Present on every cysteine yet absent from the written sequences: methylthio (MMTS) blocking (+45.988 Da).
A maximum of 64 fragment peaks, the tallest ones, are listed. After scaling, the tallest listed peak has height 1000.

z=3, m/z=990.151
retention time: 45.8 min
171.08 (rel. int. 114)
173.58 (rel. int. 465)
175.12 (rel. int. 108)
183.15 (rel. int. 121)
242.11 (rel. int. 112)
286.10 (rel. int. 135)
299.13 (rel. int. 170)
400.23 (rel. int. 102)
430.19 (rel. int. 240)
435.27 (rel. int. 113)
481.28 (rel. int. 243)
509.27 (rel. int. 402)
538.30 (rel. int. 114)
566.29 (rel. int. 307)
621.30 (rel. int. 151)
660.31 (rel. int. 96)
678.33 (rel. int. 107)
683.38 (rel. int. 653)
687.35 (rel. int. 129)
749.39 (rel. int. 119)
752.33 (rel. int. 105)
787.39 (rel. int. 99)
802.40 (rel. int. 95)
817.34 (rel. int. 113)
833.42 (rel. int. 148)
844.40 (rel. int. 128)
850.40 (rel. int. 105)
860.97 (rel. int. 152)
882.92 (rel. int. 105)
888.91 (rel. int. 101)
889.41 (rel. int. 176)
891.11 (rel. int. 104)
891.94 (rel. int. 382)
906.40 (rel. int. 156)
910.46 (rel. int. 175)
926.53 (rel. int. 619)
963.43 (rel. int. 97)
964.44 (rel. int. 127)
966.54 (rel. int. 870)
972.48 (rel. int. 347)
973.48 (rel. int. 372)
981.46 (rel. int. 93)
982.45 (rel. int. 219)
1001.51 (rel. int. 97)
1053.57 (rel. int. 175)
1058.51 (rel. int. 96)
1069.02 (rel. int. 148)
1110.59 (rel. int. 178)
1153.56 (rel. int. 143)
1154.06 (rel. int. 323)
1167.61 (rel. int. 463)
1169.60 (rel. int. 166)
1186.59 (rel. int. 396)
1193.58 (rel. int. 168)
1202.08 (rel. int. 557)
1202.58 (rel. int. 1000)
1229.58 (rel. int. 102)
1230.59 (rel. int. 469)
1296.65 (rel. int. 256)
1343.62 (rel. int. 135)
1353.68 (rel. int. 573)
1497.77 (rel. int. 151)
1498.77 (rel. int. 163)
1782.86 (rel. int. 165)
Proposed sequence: GP[Oxidation]AGPIGPP[Oxidation]GP[Oxidation]AGQP[Oxidation]GDKGEGGSP[Oxidation]GLP[Oxidation]GIAGPR
Estimated probability: 0.70
Neutral mass: 2967.431 Da
Labelled peaks:
171.08 b2
175.12 y1
242.11 b3
286.10 P[Oxidation]GD internal
299.13 b4
400.23 y4
430.19 DKGE internal
481.28 a6
509.27 b6
538.30 a7
566.29 b7
683.38 y7
833.42 b10
966.54 y10
1053.57 y11
1110.59 y12
1153.56 y25^2
1154.06 y25^2+i
1167.61 y13
1193.58 y26-17^2
1202.08 y26^2
1202.58 b14
1230.59 y27^2
1296.65 y14
1353.68 y15

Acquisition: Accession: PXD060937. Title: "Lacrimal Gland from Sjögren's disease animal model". Species: Mus musculus. The sample: material: lacrimal gland; strain: NOR/LtJ (NOD-derived); health: Sjögren's disease model (dry eye); time: 38 weeks of age; extract: urea lysate, S-Trap tryptic digest. Enzymatic digestion was performed using trypsin. How were the spectra acquired? On Orbitrap Fusion ETD, using HCD.